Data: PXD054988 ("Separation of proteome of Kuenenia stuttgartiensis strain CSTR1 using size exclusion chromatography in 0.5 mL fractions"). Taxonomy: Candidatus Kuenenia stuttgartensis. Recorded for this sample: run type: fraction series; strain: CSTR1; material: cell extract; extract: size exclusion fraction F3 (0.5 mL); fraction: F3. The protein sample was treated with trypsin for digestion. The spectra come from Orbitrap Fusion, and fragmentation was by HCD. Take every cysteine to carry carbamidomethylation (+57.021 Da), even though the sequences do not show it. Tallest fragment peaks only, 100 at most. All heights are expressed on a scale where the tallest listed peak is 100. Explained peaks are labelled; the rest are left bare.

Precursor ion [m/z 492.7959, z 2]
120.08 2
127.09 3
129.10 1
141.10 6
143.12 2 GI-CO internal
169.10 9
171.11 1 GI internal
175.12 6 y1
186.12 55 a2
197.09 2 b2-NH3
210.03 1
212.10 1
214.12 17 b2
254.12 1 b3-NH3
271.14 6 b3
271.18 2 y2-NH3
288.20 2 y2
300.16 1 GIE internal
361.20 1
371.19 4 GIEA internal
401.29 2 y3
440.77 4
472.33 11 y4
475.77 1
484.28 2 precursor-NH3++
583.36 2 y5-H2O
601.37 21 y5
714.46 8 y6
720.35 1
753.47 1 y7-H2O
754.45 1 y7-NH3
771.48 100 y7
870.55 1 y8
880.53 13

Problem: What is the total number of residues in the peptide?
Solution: 9 amino acid residues.

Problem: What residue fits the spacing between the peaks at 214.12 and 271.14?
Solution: A residue mass of 57.02, that of glycine (G), matches the observed gap of 57.02.

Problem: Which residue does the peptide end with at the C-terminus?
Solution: It is arginine (R).

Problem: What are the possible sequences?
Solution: NVGIEAILR
Confidence: 99%
Lower-ranked matches: -